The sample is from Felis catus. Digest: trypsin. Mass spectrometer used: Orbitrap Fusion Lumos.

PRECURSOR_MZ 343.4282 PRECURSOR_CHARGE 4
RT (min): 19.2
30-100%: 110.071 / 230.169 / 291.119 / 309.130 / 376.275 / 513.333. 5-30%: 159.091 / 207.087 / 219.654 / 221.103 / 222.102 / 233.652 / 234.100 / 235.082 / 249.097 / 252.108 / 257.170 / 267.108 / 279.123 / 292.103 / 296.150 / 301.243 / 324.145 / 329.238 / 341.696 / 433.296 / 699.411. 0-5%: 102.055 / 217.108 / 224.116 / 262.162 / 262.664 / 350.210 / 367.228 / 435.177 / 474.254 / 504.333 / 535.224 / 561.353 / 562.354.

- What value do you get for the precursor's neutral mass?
  1369.684 Da, which is the difference m/z − 1.00728 multiplied by 4.

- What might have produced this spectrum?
  HNGPEHWHK(+229.16)
Estimated probability: 0.99

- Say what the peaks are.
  [(110.071, "immonium H"), (376.275, "y1"), (230.169, "cleaved tag"), (513.333, "y2"), (309.130, "b3"), (291.119, "b3-H2O"), (252.108, "b2"), (249.097, "EH-H2O internal"), (257.170, "y2++"), (296.150, "HW-CO internal"), (159.091, "immonium W"), (699.411, "y3"), (324.145, "HW internal"), (341.696, "y3-NH3++"), (267.108, "EH internal"), (292.103, "b3-NH3"), (235.082, "b2-NH3"), (234.100, "b2-H2O"), (350.210, "y3++"), (474.254, "y5-H2O++"), (102.055, "immonium E"), (224.116, "a2"), (535.224, "b5")]

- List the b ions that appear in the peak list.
  b2, b3 and b5.

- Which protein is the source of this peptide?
  Carbonic anhydrase 2 (CA2, P00921, Bos taurus), residues 10 to 18 (other genes whose proteins hold it: 1).

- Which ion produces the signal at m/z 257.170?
  The peak at m/z 257.170 is the ion y2++, which here means the last 2 residues (HK), charge 2+.